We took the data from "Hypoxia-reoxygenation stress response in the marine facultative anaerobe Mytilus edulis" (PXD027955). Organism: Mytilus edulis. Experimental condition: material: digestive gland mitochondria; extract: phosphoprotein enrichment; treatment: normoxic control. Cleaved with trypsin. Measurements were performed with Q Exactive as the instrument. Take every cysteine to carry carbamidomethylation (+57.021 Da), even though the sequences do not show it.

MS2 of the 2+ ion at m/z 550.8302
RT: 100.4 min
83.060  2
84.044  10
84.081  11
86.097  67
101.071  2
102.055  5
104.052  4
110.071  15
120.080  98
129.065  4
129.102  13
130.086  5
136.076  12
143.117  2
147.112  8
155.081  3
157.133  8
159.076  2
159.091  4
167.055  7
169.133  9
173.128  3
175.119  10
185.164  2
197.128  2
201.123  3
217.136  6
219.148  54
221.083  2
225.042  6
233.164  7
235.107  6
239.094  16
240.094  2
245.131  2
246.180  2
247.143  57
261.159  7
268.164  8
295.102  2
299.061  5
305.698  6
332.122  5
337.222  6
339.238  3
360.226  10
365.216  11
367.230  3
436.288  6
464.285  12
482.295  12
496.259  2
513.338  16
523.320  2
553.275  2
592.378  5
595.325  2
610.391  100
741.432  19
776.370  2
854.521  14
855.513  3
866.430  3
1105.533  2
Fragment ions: 84.081 imm(K-17), 86.097 imm(L/I), 104.052 imm(M), 120.080 imm(F), 129.102 y1-18, 130.086 y1-17, 147.112 y1, 155.081 PG internal, 217.136 LM-28 internal, 219.148 a2, 233.164 FL-28 internal, 245.131 LM internal, 246.180 y2, 247.143 b2, 261.159 FL internal, 268.164 PGL internal, 305.698 y6^2+, 360.226 b3, 365.216 PPGL internal, 367.230 PGLV internal, 464.285 PPGLV internal, 513.338 y5, 610.391 y6, 741.432 y7, 854.521 y8
ID: VFLMPPGLVK
Estimated confidence: confident, 99%
Calculated mass: 1099.6464 Da | Bonds covered: 6 of 9 | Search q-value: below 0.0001 | Protein: SMP-LTD domain-containing protein (MEDL_28915, A0A8S3SA73) | Species: Mytilus edulis | Neutral mass: 1099.646 Da | Residues the ladder does not order: V1-F2, P6-L8